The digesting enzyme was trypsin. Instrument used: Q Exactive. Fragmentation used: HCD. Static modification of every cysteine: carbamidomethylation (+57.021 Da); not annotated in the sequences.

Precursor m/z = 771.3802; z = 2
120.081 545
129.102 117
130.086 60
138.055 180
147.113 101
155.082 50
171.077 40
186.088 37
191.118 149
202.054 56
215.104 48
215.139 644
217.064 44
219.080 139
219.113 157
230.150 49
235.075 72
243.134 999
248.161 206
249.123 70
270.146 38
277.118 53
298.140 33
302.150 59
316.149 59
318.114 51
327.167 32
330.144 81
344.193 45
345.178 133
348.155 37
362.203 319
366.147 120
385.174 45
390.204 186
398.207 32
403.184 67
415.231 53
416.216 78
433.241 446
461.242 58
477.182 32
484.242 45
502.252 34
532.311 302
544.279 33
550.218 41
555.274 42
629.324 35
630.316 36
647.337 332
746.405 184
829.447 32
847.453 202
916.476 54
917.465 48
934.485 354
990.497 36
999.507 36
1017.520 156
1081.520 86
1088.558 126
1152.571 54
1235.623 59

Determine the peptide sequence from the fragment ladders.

For precursor m/z 771.3802 and charge 2+: neutral mass 1540.746 Da.

y series read C-terminus first; origin at water plus a proton (19.018):
y1 147.113: +128.095 = K
y2 248.161: +101.048 = T
y3 362.203: +114.042 = N
y4 433.241: +71.038 = A
y5 532.311: +99.070 = V
y6 647.337: +115.026 = D
y7 746.405: +99.068 = V
y8 847.453: +101.048 = T
y9 934.485: +87.032 = S
y10 1081.520: +147.035 = M(+15.99)
MH+ exceeds the last y ion by 460.23, corresponding to a gap of unknown composition

The b series goes from the N-terminus, and its starting value is a proton (1.007):
b2 243.134: +242.127 = a gap (could be E + L/I, or K + N, in either order)
b3 390.204: +147.070 = F
b4 461.242: +71.038 = A

Combined: {242.127}FAM[Oxidation]STVDVANTK. These steps give only the mass of each gap.

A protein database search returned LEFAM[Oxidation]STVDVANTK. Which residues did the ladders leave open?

242.127: LE, 242.127 by calculation
The whole peptide comes to 1540.744 Da, against 1540.746 measured.

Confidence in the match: 99%
Ions assigned: 147.113 [y1] | 248.161 [y2] | 362.203 [y3] | 433.241 [y4] | 532.311 [y5] | 647.337 [y6] | 746.405 [y7] | 847.453 [y8] | 934.485 [y9] | 1081.520 [y10] | 243.134 [b2] | 390.204 [b3] | 461.242 [b4] | 129.102 [y1-18] | 130.086 [y1-17] | 230.150 [y2-18] | 344.193 [y3-18] | 345.178 [y3-17] | 415.231 [y4-18] | 416.216 [y4-17] | 629.324 [y6-18] | 630.316 [y6-17] | 829.447 [y8-18] | 916.476 [y9-18] | 917.465 [y9-17] | 1017.520 [y10-64] | 1088.558 [y11-64] | 1235.623 [y12-64] | 544.279 [b5-64] | 215.139 [a2] | 186.088 [internal-AN] | 191.118 [internal-FA-28] | 215.104 [internal-VD] | 217.064 [internal-M[Oxidation]S-18] | 219.080 [internal-AM[Oxidation]] | 219.113 [internal-FA] | 235.075 [internal-M[Oxidation]S] | 249.123 [internal-EF-28] | 277.118 [internal-EF] | 298.140 [internal-TVD-18] | 316.149 [internal-TVD] | 330.144 [internal-EFA-18] | 348.155 [internal-EFA] | 366.147 [internal-FAM[Oxidation]] | 403.184 [internal-STVD] | 120.081 [immonium F]